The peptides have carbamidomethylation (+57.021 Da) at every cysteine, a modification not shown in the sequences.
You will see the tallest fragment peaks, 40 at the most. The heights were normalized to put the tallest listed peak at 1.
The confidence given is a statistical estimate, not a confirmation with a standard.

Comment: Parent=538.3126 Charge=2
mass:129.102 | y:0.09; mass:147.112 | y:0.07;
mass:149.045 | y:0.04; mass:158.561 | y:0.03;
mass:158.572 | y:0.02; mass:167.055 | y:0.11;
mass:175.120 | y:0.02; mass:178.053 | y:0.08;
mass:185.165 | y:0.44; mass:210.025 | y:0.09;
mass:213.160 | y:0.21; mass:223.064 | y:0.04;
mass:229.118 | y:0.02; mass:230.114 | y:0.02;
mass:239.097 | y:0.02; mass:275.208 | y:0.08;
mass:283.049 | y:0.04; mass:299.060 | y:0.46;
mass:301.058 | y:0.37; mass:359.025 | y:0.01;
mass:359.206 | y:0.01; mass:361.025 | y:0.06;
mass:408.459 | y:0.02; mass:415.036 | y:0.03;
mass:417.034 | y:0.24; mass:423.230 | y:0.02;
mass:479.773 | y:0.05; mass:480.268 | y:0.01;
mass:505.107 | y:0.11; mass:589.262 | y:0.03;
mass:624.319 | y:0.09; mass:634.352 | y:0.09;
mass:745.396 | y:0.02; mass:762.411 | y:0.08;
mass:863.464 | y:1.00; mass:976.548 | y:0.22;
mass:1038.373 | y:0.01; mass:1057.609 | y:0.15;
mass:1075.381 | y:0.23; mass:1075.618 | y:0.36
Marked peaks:
147.112  y1+ +K
275.208  y2+ +K
634.352  y5+ +EMV
762.411  y6+ +Q
863.464  y7+ +T
976.548  y8+ +L
213.160  b2+ +VL
129.102  y1-H2O+
745.396  y6-NH3+
423.230  y7-H2O++
479.773  y8-H2O++
480.268  y8-NH3++
185.165  a2+
1075.618  p+
230.114  internal TQ
ID: VLTQEMVKK
Confidence: confident
Molecular formula: C47H86N12O14S
Intensity explained: 54%
Backbone bonds with an ion: 6 of 8
Protein match: NADP-dependent malic enzyme (maeB, P76558)
Species: Escherichia coli
Stretches of unproven order: E5-V7

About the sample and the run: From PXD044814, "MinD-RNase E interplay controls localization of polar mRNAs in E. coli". The sample was prepared from Escherichia coli. The digesting enzyme was trypsin. Analysis was carried out on Q Exactive Plus. Processing: isotope clusters collapsed and converted to charge 1; other peaks left as measured.